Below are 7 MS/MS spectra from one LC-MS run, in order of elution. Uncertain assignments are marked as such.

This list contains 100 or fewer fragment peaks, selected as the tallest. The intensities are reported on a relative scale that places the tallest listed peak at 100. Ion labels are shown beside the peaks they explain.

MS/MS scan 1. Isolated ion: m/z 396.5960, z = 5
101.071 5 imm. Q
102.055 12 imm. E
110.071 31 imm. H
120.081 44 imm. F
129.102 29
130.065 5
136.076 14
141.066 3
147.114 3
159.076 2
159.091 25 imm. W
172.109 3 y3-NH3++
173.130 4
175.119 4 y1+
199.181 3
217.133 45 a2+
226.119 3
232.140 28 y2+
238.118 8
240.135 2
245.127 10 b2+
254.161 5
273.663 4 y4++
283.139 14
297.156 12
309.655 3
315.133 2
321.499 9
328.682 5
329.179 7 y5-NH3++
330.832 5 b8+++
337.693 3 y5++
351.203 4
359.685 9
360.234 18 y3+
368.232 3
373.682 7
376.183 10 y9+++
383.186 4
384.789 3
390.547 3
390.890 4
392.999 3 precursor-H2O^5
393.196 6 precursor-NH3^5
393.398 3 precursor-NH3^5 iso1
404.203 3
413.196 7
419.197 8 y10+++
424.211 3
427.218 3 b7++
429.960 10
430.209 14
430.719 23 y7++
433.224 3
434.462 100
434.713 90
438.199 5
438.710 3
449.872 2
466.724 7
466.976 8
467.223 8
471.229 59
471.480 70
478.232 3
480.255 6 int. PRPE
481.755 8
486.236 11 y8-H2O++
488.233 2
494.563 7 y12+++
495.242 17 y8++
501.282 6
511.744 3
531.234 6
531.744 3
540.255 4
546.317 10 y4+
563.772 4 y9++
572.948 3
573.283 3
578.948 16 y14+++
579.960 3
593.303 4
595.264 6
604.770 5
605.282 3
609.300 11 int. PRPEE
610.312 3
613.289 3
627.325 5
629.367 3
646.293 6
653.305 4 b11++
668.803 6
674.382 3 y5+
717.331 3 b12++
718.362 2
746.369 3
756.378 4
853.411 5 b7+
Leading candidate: PFPRPEEHEGEQWKGR (prob. 99%)

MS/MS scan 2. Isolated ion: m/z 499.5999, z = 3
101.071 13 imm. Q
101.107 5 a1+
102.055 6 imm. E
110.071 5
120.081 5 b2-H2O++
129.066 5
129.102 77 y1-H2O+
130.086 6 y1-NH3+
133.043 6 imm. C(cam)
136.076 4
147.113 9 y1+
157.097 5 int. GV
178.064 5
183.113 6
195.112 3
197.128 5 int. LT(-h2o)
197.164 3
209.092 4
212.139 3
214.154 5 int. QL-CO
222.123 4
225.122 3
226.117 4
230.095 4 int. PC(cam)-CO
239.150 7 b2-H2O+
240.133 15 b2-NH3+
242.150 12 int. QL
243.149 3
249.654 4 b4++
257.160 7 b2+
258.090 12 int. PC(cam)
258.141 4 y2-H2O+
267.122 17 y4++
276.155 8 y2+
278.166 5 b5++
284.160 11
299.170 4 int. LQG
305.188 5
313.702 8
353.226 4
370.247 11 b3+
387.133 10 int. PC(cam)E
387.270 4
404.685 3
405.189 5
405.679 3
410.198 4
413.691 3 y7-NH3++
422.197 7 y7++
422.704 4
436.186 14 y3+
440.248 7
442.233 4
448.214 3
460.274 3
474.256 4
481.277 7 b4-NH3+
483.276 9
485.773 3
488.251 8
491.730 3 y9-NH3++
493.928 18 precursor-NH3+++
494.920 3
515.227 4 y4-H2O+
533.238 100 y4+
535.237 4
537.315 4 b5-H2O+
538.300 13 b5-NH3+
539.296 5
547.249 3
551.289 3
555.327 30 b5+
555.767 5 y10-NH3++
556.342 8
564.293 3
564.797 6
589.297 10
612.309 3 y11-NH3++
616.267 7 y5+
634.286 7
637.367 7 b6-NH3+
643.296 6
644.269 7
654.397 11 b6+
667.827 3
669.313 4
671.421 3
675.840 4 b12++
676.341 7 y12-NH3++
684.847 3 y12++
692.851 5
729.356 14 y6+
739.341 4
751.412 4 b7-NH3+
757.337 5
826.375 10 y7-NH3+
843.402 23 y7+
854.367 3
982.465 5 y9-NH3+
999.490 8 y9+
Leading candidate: KQLQGVNLT(-h2o)PC(cam)EK (prob. 80%); something unlisted (prob. 20%)

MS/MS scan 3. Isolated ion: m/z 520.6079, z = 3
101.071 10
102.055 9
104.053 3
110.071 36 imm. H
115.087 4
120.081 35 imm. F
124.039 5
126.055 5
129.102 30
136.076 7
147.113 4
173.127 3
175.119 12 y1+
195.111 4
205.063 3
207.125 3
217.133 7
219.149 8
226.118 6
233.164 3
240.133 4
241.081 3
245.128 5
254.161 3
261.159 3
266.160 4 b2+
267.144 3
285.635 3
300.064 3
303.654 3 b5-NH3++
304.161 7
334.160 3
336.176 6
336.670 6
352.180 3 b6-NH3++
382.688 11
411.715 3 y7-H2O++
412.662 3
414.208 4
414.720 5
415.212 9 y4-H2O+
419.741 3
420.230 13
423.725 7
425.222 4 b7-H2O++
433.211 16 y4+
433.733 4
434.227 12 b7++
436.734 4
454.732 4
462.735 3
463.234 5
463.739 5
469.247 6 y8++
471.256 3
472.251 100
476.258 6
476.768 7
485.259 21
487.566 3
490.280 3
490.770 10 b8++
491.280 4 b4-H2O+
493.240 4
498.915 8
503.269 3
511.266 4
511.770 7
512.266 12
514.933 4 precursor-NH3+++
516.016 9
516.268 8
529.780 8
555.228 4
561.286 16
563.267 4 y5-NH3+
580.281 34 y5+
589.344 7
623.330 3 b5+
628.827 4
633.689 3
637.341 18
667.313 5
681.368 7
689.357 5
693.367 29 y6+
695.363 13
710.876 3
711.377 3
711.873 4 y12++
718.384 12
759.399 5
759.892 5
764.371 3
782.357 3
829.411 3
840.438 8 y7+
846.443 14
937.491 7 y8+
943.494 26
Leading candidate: HKN(deam)KNPFLFGSNR (prob. 55%); HKNKN(deam)PFLFGSNR (prob. 40%)
The peaks do not settle the modification site.

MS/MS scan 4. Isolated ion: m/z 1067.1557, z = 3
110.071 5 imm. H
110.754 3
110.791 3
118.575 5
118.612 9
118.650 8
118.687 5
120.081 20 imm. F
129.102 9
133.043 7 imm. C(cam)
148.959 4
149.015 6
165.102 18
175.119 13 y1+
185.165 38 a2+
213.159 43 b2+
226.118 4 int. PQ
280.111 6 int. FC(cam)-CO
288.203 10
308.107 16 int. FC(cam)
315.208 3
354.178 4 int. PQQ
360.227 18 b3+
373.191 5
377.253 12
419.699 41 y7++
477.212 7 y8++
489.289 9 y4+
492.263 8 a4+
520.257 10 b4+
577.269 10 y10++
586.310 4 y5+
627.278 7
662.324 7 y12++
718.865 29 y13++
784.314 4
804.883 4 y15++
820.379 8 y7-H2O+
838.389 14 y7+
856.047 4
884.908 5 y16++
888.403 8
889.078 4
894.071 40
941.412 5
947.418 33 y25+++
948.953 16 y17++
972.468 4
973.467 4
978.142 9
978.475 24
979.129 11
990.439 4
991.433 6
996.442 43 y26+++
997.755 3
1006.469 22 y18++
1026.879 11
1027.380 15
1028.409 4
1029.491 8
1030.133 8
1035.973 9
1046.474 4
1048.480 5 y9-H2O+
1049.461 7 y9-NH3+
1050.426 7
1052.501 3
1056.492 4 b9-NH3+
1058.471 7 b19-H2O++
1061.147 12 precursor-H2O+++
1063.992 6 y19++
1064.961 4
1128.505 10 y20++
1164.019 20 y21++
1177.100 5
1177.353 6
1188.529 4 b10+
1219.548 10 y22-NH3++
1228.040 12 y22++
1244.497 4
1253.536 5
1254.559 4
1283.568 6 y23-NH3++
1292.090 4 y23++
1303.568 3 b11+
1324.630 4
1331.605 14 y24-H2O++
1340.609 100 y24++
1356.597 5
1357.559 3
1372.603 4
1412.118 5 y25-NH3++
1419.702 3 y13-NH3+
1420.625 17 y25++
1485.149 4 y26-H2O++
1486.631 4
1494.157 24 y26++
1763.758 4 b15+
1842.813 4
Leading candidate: LVFC(cam)PQQAEDDKC(cam)GDIGISIDHDD(-h2o)GTRR (prob. 65%); LVFC(cam)PQQAEDDKC(cam)GDIGISIDHD(-h2o)DGTRR (prob. 10%); LVFC(cam)PQQAEDDKC(cam)GDIGISIDHDDGT(-h2o)RR (prob. 10%)
The peaks do not settle the modification site.

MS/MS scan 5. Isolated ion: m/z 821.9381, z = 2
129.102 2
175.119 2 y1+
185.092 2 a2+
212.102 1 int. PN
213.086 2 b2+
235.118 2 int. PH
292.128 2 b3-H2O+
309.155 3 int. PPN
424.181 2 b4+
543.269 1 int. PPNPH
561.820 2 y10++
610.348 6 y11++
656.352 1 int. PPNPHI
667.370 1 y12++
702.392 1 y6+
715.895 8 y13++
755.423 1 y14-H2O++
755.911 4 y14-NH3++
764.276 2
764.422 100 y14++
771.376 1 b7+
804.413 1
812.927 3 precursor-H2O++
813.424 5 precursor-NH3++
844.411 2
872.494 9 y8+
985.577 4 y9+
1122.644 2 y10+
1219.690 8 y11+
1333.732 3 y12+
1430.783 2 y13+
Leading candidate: DPPNPHIGINVNSIR (prob. 99%)

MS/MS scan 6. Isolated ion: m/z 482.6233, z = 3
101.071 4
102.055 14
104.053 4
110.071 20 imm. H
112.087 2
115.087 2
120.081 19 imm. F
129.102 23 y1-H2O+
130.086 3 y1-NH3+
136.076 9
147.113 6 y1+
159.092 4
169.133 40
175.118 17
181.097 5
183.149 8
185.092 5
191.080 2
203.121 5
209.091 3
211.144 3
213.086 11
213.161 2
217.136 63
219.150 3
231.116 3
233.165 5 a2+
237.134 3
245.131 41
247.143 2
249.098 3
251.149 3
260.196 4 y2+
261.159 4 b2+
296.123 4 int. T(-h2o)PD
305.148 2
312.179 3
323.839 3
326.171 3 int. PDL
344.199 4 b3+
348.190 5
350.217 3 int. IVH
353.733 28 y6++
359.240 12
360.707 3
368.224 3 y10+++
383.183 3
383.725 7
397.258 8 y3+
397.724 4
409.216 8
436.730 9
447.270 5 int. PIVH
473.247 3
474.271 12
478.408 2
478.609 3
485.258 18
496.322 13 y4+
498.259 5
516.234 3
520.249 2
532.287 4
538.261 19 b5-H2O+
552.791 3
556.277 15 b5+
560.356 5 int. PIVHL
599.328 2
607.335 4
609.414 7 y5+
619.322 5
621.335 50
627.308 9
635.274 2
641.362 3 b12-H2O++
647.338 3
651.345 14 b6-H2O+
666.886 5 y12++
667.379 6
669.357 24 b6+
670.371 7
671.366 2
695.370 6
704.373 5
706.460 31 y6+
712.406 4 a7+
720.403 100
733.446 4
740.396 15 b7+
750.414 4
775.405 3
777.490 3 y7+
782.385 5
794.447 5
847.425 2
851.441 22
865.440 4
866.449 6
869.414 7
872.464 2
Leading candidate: IFT(-h2o)PDLAPIVHLK (prob. 60%); IFTPD(-h2o)LAPIVHLK (prob. 30%); something unlisted (prob. 10%)
The peaks do not settle the modification site.

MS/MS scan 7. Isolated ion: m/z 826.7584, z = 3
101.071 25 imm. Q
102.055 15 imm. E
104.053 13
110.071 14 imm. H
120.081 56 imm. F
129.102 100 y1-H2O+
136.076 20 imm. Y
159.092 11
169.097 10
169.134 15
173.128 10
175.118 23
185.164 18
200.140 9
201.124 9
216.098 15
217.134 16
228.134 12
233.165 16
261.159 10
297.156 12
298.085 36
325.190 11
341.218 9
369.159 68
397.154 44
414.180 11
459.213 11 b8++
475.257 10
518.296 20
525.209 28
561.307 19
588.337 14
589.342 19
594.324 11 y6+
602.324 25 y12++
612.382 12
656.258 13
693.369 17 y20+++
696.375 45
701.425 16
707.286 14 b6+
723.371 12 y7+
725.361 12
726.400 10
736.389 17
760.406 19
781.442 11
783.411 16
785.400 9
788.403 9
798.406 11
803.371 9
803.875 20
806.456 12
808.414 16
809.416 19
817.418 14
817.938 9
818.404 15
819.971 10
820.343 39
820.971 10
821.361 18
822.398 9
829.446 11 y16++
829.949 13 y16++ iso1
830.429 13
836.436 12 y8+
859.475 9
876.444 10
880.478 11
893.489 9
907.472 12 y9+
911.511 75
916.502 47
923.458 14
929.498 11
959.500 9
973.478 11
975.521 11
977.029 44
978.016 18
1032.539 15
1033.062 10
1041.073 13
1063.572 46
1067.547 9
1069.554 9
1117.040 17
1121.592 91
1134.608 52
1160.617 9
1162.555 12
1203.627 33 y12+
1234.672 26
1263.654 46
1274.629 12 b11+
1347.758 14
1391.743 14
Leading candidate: DFHGSYIPPFLPAQALEGFGVSK with an M+1 precursor (prob. 40%); something unlisted (prob. 60%)

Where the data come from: Sample details: material: tempeh; extract: SDS lysate, S-Trap tryptic peptides. The protein sample was treated with trypsin for digestion. The measurements used Orbitrap Exploris 480 as the mass spectrometer and HCD for fragmentation.